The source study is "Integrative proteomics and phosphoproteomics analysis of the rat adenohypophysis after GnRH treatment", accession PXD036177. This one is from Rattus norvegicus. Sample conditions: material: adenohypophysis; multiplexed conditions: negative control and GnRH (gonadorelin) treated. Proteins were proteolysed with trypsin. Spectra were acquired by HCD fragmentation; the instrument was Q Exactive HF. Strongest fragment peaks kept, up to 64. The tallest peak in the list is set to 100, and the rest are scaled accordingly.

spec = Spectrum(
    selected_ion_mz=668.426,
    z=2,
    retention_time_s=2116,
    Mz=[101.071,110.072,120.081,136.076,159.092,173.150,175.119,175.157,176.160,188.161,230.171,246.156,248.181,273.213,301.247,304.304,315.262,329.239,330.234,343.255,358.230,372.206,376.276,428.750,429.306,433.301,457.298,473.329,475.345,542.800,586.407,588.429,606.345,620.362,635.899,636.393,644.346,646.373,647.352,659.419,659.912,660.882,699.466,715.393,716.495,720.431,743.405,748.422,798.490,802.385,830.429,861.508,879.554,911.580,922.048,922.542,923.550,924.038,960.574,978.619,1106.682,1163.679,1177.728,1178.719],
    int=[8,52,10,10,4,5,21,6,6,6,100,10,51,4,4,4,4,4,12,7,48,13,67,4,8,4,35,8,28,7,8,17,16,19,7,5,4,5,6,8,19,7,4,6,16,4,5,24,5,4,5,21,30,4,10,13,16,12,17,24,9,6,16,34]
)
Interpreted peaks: 376.276 y1, 475.345 y2, 588.429 y3, 716.495 y4, 879.554 y5, 978.619 y6, 358.230 b1, 457.298 b2, 620.362 b3, 748.422 b4, 861.508 b5, 960.574 b6, 699.466 y4-NH3, 330.234 a1, 429.306 a2, 720.431 a4, 659.419 precursor-H2O(2+), 659.912 precursor-NH3(2+), 101.071 imm. Q, 136.076 imm. Y, 230.171 whole tag
Putative peptide: [TMT6plex]-QVYQIVK[TMT6plex]
Probability: 99%
Modified residues: a TMT 6/10/11-plex tag on the N-terminus and a TMT 6/10/11-plex tag on K7 | Molecular formula: C57[13C]8H108N12[15N]2O15 | Calculated mass: 1334.8328 Da | Explained intensity: 54% | Bonds covered: 6 of 6 | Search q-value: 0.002 | Neutral mass: 1334.837 Da